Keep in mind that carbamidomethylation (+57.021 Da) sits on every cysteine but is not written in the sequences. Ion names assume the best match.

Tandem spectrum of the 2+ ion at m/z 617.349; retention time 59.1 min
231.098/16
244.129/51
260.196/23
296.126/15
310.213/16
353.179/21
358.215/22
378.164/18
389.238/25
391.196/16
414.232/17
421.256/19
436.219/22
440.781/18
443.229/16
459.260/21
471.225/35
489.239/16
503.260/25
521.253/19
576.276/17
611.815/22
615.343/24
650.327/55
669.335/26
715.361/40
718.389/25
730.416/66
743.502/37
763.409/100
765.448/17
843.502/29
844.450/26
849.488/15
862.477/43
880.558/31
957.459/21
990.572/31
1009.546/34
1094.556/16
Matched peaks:
244.129,b3
389.238,y3
391.196,b4
471.225,internal-PMLE
503.260,y4-17
730.416,y6
843.502,y7
990.572,y8
Assignment: TAAFLIPMLEK 90%
Cleavages seen: 4 of 10 | Order not fixed by the main ion series: T1-A3, I6-M8, L9-K11

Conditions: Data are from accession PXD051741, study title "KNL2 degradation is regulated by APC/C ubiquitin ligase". This one is from Arabidopsis thaliana. The sample: extract: IgG bead affinity purification, in-gel tryptic digest. Protease for the digest: trypsin. Mass spectrometer used: maXis.